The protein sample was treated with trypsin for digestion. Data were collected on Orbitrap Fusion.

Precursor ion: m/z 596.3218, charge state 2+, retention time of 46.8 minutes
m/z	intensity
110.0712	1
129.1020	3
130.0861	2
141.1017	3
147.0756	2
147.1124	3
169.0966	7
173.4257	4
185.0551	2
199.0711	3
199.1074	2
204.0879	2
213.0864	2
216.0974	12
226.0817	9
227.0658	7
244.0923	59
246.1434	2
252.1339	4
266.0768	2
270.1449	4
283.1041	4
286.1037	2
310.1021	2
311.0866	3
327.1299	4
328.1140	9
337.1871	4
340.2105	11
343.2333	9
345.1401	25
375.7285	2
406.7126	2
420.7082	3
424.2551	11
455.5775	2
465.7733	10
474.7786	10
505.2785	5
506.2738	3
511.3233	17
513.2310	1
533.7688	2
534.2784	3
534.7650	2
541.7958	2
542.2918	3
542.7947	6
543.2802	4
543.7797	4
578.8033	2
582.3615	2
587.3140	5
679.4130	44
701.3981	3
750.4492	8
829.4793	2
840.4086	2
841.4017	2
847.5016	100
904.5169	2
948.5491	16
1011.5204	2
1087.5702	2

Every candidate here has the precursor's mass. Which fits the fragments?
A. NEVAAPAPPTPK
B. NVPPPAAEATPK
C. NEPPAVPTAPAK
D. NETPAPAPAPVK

NETPAPAPAPVK, option D. b and y ions that find a matching peak: 4 for A, 2 for B, 4 for C and 15 for D.

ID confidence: 99%
Matched peaks:
y1: 147.1124
y3: 343.2333
y5: 511.3233
y6: 582.3615
y7: 679.4130
y7^2: 340.2105
y8: 750.4492
y8^2: 375.7285
y9: 847.5016
y9^2: 424.2551
y10: 948.5491
y10^2: 474.7786
b2: 244.0923
b3: 345.1401
b5: 513.2310
y1-18: 129.1020
y1-17: 130.0861
y10-18^2: 465.7733
b2-18: 226.0817
b2-17: 227.0658
b3-18: 327.1299
b3-17: 328.1140
a2: 216.0974
prec-18^2: 587.3140
internal-PA-28: 141.1017
internal-PA: 169.0966
internal-TP: 199.1074
internal-TPA-18: 252.1339
internal-TPA: 270.1449
internal-PAPA: 337.1871
internal-PAPAPA: 505.2785